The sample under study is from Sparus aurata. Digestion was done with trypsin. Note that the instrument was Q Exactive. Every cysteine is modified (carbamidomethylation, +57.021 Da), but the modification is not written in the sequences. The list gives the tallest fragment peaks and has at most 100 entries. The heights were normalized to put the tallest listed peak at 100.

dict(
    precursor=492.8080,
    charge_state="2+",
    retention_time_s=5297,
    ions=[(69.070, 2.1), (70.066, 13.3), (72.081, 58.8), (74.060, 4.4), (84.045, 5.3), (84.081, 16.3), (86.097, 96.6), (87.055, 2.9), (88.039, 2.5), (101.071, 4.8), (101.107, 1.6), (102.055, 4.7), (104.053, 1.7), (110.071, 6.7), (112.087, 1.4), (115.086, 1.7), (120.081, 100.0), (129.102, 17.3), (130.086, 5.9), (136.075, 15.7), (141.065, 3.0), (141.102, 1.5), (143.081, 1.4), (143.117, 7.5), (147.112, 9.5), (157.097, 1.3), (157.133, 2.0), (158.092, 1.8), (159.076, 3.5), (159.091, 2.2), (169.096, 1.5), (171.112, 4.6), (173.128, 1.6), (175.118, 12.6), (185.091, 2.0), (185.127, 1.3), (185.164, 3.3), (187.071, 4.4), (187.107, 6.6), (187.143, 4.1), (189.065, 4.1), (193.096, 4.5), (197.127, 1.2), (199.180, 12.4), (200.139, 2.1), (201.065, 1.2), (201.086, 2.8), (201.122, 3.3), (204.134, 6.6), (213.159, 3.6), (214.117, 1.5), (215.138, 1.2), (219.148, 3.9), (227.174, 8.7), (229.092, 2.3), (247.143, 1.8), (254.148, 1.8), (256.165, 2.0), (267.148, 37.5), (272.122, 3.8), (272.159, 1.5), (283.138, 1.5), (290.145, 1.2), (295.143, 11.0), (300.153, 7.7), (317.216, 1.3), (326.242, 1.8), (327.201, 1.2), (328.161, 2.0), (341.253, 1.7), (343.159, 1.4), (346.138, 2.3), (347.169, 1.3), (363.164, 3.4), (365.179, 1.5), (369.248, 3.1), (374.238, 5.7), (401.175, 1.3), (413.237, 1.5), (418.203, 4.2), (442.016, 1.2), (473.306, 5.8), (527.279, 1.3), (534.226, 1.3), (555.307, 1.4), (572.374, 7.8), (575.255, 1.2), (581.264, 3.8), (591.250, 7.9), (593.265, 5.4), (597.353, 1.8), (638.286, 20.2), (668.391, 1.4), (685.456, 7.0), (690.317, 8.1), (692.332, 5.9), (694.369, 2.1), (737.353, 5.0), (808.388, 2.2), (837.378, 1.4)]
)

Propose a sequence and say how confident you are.
  ADILVVGIGK	near certain

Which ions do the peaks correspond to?
147.112 [y1]; 204.134 [y2]; 317.216 [y3]; 374.238 [y4]; 473.306 [y5]; 572.374 [y6]; 685.456 [y7]; 187.071 [b2]; 300.153 [b3]; 413.237 [b4]; 668.391 [b7]; 129.102 [y1-18]; 130.086 [y1-17]; 187.107 [y2-17]; 159.076 [a2]; 272.159 [a3]; 256.165 [internal-VVG]; 326.242 [internal-ILV]; 327.201 [internal-VGIG]; 369.248 [internal-LVVG]; 72.081 [imm V]; 84.081 [imm K-17]; 86.097 [imm L/I]; 88.039 [imm D]; 101.107 [imm K]

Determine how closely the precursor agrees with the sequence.
By calculation the m/z is 492.8080, which means an error of -0.1 ppm.

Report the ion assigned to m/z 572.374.
What appears at m/z 572.374 is y6, namely the last 6 residues (VVGIGK), charge 1+.

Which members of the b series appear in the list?
b2, b3, b4 and b7.